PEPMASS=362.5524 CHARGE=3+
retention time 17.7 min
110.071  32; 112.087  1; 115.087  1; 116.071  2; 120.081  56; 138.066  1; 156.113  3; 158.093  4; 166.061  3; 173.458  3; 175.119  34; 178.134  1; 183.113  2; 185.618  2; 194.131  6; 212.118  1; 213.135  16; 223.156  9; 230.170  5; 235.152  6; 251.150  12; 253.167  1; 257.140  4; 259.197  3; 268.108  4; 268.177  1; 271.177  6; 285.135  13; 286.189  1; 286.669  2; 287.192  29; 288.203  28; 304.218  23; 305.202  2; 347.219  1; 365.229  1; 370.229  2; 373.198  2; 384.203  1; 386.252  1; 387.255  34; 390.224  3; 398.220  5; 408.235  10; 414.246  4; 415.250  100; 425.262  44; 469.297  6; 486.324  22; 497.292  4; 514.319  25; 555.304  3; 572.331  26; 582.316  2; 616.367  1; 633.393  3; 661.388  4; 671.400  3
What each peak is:
| m/z | ion |
|---|---|
| 175.119 | y1 |
| 288.203 | y2 |
| 425.262 | y3 |
| 213.135 | y3(2+) |
| 572.331 | y4 |
| 286.669 | y4(2+) |
| 671.400 | y5 |
| 287.192 | b1 |
| 415.250 | b2 |
| 514.319 | b3 |
| 661.388 | b4 |
| 158.093 | y1-NH3 |
| 271.177 | y2-NH3 |
| 408.235 | y3-NH3 |
| 555.304 | y4-NH3 |
| 398.220 | b2-NH3 |
| 497.292 | b3-NH3 |
| 259.197 | a1 |
| 387.255 | a2 |
| 486.324 | a3 |
| 633.393 | a4 |
| 223.156 | internal HL-CO |
| 251.150 | internal HL |
| 257.140 | internal FH-CO |
| 285.135 | internal FH |
| 384.203 | internal VFH |
| 110.071 | imm H |
| 112.087 | imm R-NH3 |
| 120.081 | imm F |
| 230.170 | whole tag |
Assignment: [+229.1629]-GQVFHLR
Confidence: 99%
Other contenders: none
Mods: a TMT 6/10/11-plex tag on the N-terminus | Elemental formula: C47[13C]4H81N14[15N]O11 | Theoretical neutral mass: 1084.6345 Da | Explained intensity: 86% | From protein: Protein-glutamine gamma-glutamyltransferase 4 (TGM4, P49221) | Protein positions: 39-45 | Taxon: Homo sapiens | Residues the ladder does not order: none

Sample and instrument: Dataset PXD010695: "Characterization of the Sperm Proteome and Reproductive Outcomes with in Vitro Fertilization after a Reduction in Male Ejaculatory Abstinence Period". The sample comes from Homo sapiens. Recorded for this sample: material: sperm from semen; clinical group: normal. Digested with trypsin. Acquisition: HCD on Orbitrap Fusion.